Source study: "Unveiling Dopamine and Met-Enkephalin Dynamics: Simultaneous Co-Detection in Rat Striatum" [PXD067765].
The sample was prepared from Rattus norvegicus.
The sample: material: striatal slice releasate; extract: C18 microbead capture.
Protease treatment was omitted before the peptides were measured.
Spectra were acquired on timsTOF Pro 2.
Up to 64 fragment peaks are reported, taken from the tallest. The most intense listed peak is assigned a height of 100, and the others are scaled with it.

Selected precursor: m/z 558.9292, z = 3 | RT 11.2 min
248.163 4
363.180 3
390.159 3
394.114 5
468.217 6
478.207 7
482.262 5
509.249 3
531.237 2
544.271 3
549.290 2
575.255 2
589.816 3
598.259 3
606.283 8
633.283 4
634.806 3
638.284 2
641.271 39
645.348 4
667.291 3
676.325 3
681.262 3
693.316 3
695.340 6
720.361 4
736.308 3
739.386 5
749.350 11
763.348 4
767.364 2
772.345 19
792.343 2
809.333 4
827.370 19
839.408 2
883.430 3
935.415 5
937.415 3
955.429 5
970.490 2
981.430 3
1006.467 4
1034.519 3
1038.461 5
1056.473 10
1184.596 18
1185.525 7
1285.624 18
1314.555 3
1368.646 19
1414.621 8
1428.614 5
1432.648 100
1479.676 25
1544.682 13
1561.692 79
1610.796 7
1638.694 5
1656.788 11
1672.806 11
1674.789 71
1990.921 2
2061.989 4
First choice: IEM(ox)TKTQSVYDDTK
P(correct): 99%
Chemical formula: C70H115N17O28S
Precursor mass error: -9.6 ppm
Intensity explained: 72%
Bond coverage: 12 of 13
Annotated peaks:
248.163 4 y2
363.180 3 y3
390.159 3 b3
394.114 5 YDD internal
468.217 6 b8^2+
478.207 7 y4
482.262 5 ?
509.249 3 b9-17^2+
531.237 2 ?
544.271 3 ?
549.290 2 ?
575.255 2 ?
589.816 3 ?
598.259 3 ?
606.283 8 ?
633.283 4 ?
634.806 3 y11-17^2+
638.284 2 ?
641.271 39 y5
645.348 4 ?
667.291 3 ?
676.325 3 ?
681.262 3 ?
693.316 3 ?
695.340 6 ?
720.361 4 b6
736.308 3 ?
739.386 5 ?
749.350 11 ?
763.348 4 ?
767.364 2 ?
772.345 19 y13-18^2+
792.343 2 ?
809.333 4 y7-18
827.370 19 y7
839.408 2 ?
883.430 3 ?
935.415 5 b8
937.415 3 y8-18
955.429 5 y8
970.490 2 ?
981.430 3 ?
1006.467 4 ?
1034.519 3 b9
1038.461 5 y9-18
1056.473 10 y9
1184.596 18 y10
1185.525 7 ?
1285.624 18 y11
1314.555 3 ?
1368.646 19 y12-64
1414.621 8 y12-18
1428.614 5 ?
1432.648 100 y12
1479.676 25 ?
1544.682 13 y13-17
1561.692 79 y13
1610.796 7 ?
1638.694 5 ?
1656.788 11 ?
1672.806 11 ?
1674.789 71 prec
1990.921 2 ?
2061.989 4 ?